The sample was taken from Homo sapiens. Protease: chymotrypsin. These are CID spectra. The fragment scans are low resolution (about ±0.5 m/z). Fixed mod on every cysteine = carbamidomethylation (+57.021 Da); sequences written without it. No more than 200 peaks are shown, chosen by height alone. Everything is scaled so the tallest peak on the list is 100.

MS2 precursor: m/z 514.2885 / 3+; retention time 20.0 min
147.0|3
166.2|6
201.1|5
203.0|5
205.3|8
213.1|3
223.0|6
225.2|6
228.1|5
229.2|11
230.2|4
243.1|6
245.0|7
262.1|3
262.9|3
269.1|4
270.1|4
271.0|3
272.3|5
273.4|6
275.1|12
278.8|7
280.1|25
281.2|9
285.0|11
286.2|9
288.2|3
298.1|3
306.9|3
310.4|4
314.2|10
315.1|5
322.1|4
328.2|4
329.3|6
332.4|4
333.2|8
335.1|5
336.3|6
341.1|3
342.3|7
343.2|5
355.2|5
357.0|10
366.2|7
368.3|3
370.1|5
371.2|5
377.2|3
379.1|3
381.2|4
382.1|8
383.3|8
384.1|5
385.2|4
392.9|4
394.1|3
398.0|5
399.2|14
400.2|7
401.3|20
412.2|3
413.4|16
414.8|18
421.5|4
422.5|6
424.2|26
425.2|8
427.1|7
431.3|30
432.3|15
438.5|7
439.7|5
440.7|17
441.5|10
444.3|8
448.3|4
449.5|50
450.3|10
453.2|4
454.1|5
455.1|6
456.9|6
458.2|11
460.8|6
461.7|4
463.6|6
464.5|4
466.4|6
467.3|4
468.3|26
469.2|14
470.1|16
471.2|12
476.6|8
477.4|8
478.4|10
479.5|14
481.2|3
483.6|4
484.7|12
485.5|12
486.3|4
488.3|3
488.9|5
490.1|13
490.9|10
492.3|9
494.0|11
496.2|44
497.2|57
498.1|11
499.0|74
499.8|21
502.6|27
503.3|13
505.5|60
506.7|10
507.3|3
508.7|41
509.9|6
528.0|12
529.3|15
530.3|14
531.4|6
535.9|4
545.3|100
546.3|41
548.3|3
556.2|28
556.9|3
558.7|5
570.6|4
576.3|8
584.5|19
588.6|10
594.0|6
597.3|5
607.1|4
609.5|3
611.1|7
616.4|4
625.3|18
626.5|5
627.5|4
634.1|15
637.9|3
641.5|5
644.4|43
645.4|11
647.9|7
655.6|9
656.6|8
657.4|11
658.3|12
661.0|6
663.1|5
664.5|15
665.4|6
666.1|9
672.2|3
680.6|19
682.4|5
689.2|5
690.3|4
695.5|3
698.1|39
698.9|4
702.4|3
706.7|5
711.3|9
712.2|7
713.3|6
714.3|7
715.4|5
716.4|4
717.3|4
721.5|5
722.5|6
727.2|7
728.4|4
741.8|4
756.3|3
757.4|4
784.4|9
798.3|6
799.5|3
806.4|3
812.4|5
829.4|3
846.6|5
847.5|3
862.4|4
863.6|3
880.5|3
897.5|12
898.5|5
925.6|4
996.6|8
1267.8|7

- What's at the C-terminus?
  Q, glutamine.

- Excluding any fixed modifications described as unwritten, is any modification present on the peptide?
  No, none to report.

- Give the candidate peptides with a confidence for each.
  VNKEIQNAVNGVKQ, 99%

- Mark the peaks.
  147.0 is y1; 275.1 is y2; 314.2 is a3; 342.3 is b3; 357.0 is b6^2+; 431.3 is y4; 449.5 is b8^2+; 479.5 is y9^2+; 499.0 is b9^2+; 508.7 is prec-H2O^3+; 545.3 is y5; 546.3 is y5 isotope; 556.2 is b10^2+; 584.5 is b11^2+ or b5; 634.1 is b12^2+; 644.4 is y6; 645.4 is y6 isotope; 664.5 is y12^2+; 698.1 is b13^2+; 829.4 is y8; 897.5 is b8; 898.5 is b8 isotope; 996.6 is b9